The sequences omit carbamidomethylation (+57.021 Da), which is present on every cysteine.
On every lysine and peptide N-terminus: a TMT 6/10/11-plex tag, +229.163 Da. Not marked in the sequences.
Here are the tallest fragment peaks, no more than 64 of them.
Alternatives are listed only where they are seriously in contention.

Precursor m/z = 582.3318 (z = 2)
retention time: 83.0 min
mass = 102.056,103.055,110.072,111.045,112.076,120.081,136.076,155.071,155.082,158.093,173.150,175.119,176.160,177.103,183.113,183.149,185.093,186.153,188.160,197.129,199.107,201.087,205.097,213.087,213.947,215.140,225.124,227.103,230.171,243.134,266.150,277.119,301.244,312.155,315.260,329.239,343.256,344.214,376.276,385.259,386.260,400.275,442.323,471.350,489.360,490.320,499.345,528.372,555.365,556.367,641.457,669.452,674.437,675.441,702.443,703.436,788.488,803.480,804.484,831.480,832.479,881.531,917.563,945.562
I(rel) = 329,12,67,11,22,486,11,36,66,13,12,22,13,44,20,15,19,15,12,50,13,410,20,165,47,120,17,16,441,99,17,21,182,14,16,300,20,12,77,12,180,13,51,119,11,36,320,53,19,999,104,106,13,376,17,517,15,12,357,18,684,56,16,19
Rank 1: VGLGFELEA
How sure: confident
Next best: none found
Mods: only the fixed ones
Molecular formula: C51[13C]4H87N10[15N]O16
Theoretical neutral mass: 1162.6437 Da
Explained intensity: 83%
Interpreted peaks: b4+ at 556.367, b6+ at 832.479, b5+ at 703.436, imm F at 120.081, tag ion at 230.171, y2-H2O+ at 201.087, a5+ at 675.441, a6+ at 804.484, imm E at 102.056, b3+ at 499.345, b1+ at 329.239, a1+ at 301.244, b2+ at 386.260, internal-EL-CO at 215.140, a3+ at 471.350, internal-EL at 243.134, a4+ at 528.372, internal-GF-CO at 177.103, internal-FE at 277.119, internal-GF at 205.097, b7+ at 945.562, internal-EL-H2O at 225.124, a7+ at 917.563

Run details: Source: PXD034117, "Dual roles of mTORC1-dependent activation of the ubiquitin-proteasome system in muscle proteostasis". The sample under study is from Mus musculus. Sample details: material: skeletal muscle. Proteolytic enzyme: trypsin. The mass spectrometer used for acquisition was Q Exactive HF.